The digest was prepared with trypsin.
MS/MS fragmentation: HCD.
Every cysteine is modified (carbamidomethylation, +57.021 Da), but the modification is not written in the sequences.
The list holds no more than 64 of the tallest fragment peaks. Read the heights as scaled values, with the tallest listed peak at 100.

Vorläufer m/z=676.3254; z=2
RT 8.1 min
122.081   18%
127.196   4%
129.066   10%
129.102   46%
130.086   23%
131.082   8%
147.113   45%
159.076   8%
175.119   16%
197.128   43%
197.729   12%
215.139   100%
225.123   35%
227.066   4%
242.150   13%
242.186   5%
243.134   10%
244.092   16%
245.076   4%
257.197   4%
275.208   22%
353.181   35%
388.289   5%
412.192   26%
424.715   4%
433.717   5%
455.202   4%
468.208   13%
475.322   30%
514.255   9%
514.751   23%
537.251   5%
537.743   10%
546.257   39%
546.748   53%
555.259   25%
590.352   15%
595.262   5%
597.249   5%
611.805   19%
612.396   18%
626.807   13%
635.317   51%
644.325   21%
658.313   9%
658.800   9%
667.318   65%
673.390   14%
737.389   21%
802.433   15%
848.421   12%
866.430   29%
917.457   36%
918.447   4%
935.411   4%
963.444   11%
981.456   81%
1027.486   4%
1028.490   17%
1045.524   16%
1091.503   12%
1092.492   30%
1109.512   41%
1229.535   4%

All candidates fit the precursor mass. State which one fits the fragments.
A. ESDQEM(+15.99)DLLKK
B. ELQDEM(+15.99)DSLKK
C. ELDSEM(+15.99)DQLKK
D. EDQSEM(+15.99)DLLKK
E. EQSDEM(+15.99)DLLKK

Selected: B, ELQDEM(+15.99)DSLKK.

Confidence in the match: 0.99
Explained peaks: 129.102 [y1-H2O], 130.086 [y1-NH3], 147.113 [y1], 215.139 [a2], 225.123 [b2-H2O], 227.066 [int DE-H2O], 242.150 [int LQ], 242.186 [int LK], 243.134 [b2], 244.092 [int QD], 245.076 [int DE], 257.197 [y2-H2O], 275.208 [y2], 353.181 [b3-H2O], 388.289 [y3], 424.715 [y7-H2O 2+], 433.717 [y7 2+], 468.208 [b4-H2O], 475.322 [y4], 546.257 [y9-H2O 2+], 546.748 [y9-NH3 2+], 555.259 [y9 2+], 590.352 [y5], 597.249 [b5-H2O], 611.805 [y10 2+], 644.325 [prec-CH4SO 2+], 667.318 [prec-H2O 2+], 673.390 [y6-CH4SO], 737.389 [y6], 802.433 [y7-CH4SO], 848.421 [y7-H2O], 866.430 [y7], 917.457 [y8-CH4SO], 963.444 [y8-H2O], 981.456 [y8], 1091.503 [y9-H2O], 1092.492 [y9-NH3], 1109.512 [y9]